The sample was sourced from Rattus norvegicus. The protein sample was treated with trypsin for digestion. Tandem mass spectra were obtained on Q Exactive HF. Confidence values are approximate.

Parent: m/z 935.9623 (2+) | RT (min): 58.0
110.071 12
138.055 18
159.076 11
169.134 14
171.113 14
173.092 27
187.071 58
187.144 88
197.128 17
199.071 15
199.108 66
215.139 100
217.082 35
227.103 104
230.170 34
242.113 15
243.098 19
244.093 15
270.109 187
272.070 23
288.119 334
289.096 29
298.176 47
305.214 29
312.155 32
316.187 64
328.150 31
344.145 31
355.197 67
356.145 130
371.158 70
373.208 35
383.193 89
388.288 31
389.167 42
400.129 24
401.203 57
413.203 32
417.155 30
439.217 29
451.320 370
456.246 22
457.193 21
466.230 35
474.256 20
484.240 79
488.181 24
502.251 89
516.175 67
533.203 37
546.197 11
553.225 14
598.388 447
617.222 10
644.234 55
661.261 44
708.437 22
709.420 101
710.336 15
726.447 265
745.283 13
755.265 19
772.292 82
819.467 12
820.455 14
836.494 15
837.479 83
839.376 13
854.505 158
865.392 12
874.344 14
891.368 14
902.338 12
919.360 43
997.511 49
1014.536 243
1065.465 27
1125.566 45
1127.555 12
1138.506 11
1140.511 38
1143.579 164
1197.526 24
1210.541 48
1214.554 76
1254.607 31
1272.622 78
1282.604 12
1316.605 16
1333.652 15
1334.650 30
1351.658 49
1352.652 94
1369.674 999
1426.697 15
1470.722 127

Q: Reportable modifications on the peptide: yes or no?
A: Yes. To be listed: carbamidomethylation on C9 and a TMTpro tag on K13.

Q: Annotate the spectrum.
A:
mz,ion
451.320,y1
598.388,y2
726.447,y3
854.505,y4
1014.536,y5
1143.579,y6
1272.622,y7
1369.674,y8
1470.722,y9
187.071,b2
288.119,b3
401.203,b4
502.251,b5
708.437,y3-H2O
709.420,y3-NH3
836.494,y4-H2O
837.479,y4-NH3
997.511,y5-NH3
1125.566,y6-H2O
1254.607,y7-H2O
1351.658,y8-H2O
1352.652,y8-NH3
270.109,b3-H2O
383.193,b4-H2O
484.240,b5-H2O
710.336,b7-H2O
839.376,b8-H2O
159.076,a2
373.208,a4
474.256,a5
171.113,int. TP-CO
187.144,int. TL-CO
197.128,int. TL-H2O
199.071,int. DT-H2O
199.108,int. TP
215.139,int. TL
217.082,int. DT
227.103,int. PE
289.096,int. C[+57.0215]Q
298.176,int. TLT-H2O
316.187,int. TLT
328.150,int. TPE
356.145,int. PEE
417.155,int. C[+57.0215]QQ
457.193,int. TPEE
516.175,int. PEEC[+57.0215]
546.197,int. EC[+57.0215]QQ
644.234,int. PEEC[+57.0215]Q
772.292,int. PEEC[+57.0215]QQ
305.214,tag ion

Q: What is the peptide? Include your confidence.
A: ADTLTPEEC[+57.0215]QQFK[+304.2071] (confidence 0.99)

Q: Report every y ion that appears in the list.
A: y1, y2, y3, y4, y5, y6, y7, y8 and y9.

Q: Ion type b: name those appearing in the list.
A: b2, b3, b4 and b5.